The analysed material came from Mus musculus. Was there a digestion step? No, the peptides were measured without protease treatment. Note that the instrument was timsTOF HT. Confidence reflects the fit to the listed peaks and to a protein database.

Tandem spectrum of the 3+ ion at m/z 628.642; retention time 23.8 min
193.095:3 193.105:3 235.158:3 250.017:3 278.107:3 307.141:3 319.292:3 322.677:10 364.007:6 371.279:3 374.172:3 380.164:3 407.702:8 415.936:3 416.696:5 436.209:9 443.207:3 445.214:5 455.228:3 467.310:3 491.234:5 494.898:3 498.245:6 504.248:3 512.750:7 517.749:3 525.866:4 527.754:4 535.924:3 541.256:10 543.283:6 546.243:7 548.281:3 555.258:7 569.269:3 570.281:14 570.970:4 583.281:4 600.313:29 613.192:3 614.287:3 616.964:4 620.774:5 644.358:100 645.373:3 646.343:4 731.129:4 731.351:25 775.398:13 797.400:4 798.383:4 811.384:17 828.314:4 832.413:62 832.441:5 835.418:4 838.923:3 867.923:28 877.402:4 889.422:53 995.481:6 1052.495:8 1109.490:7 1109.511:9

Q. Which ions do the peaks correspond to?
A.
322.677: y5^2+
374.172: y3-NH3
407.702: b9-H2O^2+
416.696: b9^2+
436.209: b10-H2O^2+
445.214: b10^2+
455.228: b5-NH3
498.245: y8^2+
517.749: b11-H2O^2+
543.283: b6
546.243: b12-H2O^2+
555.258: b12^2+
583.281: b7-NH3
600.313: b7
620.774: b13^2+
644.358: y5
731.351: b8
775.398: y6
811.384: b16^2+
832.413: b9
867.923: b17^2+
889.422: b10
995.481: y8
1052.495: b11
1109.511: b12

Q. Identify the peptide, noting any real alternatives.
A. {"KGASQAGMTGYGMPRQIM": "90%"}

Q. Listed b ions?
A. b6, b7, b8, b9, b10, b11, b12, b13, b16 and b17.

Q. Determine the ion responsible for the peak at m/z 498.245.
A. Peak at m/z 498.245, assigned y8^2+: the last 8 residues (YGMPRQIM), charge 2+.